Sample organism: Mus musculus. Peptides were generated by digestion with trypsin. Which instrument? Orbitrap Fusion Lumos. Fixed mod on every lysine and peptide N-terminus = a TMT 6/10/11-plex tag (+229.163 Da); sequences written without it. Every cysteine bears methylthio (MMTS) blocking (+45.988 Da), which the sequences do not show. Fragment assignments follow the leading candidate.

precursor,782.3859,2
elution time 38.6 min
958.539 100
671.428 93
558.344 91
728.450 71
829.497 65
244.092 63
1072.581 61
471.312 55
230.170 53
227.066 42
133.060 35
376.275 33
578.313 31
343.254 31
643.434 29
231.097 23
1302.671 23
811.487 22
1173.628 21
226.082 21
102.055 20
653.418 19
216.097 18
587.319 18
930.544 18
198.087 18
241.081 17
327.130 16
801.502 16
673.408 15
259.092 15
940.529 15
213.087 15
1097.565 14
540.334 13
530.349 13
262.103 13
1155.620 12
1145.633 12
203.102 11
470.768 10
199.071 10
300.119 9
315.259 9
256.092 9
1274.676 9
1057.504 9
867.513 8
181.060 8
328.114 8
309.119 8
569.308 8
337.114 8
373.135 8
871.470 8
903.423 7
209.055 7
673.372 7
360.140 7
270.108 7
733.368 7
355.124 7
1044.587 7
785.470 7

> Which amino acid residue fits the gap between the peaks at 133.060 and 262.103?
gap=129.043; residue=glutamate (E); residue mass=129.043

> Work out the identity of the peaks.
y1 = 133.060, y2 = 262.103, b1 = 343.254, b2 = 471.312, b3 = 558.344, b4 = 671.428, b5 = 728.450, b6 = 829.497, b7 = 958.539, b8 = 1072.581, b9 = 1173.628, b10 = 1302.671, y2-H2O = 244.092, y3-H2O = 373.135, b3-H2O = 540.334, b4-H2O = 653.418, b6-H2O = 811.487, b7-H2O = 940.529, b9-H2O = 1155.620, a1 = 315.259, a3 = 530.349, a4 = 643.434, a6 = 801.502, a7 = 930.544, a8 = 1044.587, a9 = 1145.633, a10 = 1274.676, QS-H2O internal = 198.087, TE-CO internal = 203.102, TE-H2O internal = 213.087, QS internal = 216.097, TE internal = 231.097, EE-H2O internal = 241.081, EE internal = 259.092, TEE internal = 360.140, imm(E) = 102.055, tag ion = 230.170

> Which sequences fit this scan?
  LQSIGTENTEEN, almost certain